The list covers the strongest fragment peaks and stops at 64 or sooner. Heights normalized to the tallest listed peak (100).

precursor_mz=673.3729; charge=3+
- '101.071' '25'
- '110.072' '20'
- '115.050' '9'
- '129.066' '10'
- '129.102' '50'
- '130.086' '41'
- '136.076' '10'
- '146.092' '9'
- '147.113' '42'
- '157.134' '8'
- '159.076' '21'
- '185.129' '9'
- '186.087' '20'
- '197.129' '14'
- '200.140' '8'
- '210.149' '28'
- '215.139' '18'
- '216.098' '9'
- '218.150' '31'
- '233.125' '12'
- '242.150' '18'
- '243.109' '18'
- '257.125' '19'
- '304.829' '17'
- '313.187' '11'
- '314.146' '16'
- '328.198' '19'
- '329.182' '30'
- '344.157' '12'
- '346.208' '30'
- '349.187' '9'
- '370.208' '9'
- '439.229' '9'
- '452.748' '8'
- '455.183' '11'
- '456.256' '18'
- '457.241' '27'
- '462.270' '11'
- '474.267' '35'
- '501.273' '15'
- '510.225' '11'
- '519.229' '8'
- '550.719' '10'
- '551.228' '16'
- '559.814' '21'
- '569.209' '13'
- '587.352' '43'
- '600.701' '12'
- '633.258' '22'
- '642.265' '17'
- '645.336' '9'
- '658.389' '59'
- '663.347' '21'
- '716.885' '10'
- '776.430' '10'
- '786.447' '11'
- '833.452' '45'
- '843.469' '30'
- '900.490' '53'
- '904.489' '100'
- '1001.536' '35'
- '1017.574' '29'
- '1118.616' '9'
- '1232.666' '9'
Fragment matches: [(904.489, "b9"), (658.389, "y6"), (900.490, "y9"), (129.102, "y1-H2O"), (833.452, "b8"), (587.352, "y5"), (147.113, "y1"), (130.086, "y1-NH3"), (474.267, "y4"), (1001.536, "y10"), (218.150, "y2"), (843.469, "y8"), (346.208, "y3"), (329.182, "y3-NH3"), (1017.574, "b10"), (457.241, "y4-NH3"), (101.071, "immonium Q"), (159.076, "int TG"), (559.814, "b11++"), (663.347, "b6"), (186.087, "int GQ"), (328.198, "y3-H2O"), (257.125, "int QQ"), (215.139, "int LT"), (243.109, "int GGQ"), (456.256, "y4-H2O"), (242.150, "int LQ"), (314.146, "int GGQA"), (501.273, "y10++"), (197.129, "int LT-H2O"), (344.157, "int TGGQ"), (313.187, "int QAL"), (462.270, "b4"), (786.447, "y7"), (129.066, "int GA"), (776.430, "b7"), (136.076, "immonium Y"), (349.187, "b3"), (115.050, "int GG"), (185.129, "int AL"), (216.098, "int TGG"), (370.208, "int LQQ"), (1118.616, "b11"), (645.336, "b6-H2O"), (1232.666, "b13"), (200.140, "y2-H2O"), (452.748, "b9++"), (157.134, "int AL-CO")]
What it could be: {"KGYINSLGALTGGQALQQAK": "99%"}
Chemical formula: C88H148N26O28 | Explained intensity: 83% | Backbone bonds with an ion: 16 of 19 | Protein match: Isocitrate lyase (aceA, P0A9G6) | Location: 63-82 | Order taken from the database: K1-Y3, N5-S6

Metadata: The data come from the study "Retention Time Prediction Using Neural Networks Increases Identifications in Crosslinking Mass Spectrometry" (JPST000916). Sampled organism(s): Escherichia coli. The study develops a neural network (xiRT) to predict chromatographic retention times of crosslinked peptides and uses them to rescore crosslink identifications. Data come from a DSS-crosslinked E. coli lysate separated by SEC, SCX, hSAX and reversed-phase chromatography, and from a crosslinked Fanconi anaemia monoubiquitin ligase complex separated by SCX and reversed phase. Sample conditions: strain: K-12 BW25113; material: cell lysate (soluble high molecular weight proteome); treatment: crosslinked with disuccinimidyl suberate; extract: SEC fractions pooled, SCX and hSAX fractionation; fraction: SCX 18, hSAX 10. Protease: trypsin. The mass spectrometer used for acquisition was Q Exactive.